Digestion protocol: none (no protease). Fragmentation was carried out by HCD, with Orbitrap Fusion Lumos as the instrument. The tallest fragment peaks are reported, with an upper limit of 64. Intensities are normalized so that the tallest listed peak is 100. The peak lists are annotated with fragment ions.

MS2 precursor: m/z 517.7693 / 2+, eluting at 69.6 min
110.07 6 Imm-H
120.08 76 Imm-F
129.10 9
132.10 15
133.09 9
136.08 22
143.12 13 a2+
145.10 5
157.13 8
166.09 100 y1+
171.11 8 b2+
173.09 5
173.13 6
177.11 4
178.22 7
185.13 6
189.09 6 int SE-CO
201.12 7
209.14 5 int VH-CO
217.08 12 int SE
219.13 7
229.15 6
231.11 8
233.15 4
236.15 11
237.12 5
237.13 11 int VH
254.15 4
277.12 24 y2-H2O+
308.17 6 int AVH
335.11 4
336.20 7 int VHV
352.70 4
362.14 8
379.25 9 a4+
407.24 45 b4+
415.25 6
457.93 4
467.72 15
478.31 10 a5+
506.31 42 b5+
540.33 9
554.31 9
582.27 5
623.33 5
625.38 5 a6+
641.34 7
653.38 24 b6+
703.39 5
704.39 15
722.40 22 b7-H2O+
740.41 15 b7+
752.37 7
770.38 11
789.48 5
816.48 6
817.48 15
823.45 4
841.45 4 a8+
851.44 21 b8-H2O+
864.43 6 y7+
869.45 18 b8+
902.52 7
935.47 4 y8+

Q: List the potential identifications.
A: VAVHVFSEF [98%]

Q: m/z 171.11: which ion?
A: The ion at m/z 171.11 is b2+, corresponding to the first 2 residues (VA), charge 1+.